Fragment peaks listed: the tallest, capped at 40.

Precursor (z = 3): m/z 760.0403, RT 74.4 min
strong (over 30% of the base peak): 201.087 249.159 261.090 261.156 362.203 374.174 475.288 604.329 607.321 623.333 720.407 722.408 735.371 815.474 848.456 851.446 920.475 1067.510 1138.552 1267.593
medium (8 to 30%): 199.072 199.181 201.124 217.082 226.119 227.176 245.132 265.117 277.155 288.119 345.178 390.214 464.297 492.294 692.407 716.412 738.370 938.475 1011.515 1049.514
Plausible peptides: {"ILQHMVESEAEYIMELTNK": 0.99}
Mods: none | Elemental formula: C99H160N24O33S2 | Theoretical neutral mass: 2277.1021 Da | Intensity explained: 82% | Backbone bonds with an ion: 15 of 18 | Species: Madurella mycetomatis | Observed mass: 2277.099 Da
Annotated peaks:
261.156: y2
362.203: y3
475.288: y4
604.329: y5
735.371: y6
848.456: y7
1011.515: y8
227.176: b2
492.294: b4
623.333: b5
722.408: b6
851.446: b7
938.475: b8
1067.510: b9
1138.552: b10
1267.593: b11
345.178: y3-NH3
920.475: b8-H2O
1049.514: b9-H2O
199.181: a2
464.297: a4
199.072: int(ES-H2O)
201.087: int(EA)
217.082: int(ES)
245.132: int(IM)
249.159: int(YI-CO)
261.090: int(ME)
277.155: int(YI)
288.119: int(SEA)
374.174: int(IME)

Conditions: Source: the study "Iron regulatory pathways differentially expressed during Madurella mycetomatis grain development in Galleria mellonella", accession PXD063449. Species sampled: Madurella mycetomatis. Experimental condition: strain: MM55; material: mycelia; treatment: iron limitation; time: 7 days; medium: iron-deplete yeast nitrogen base with glucose and glutamine, pH 6.5; extract: SDS lysate, FASP tryptic digest. Enzymatic digestion was performed using trypsin. Mass spectrometer Q Exactive, fragmentation HCD.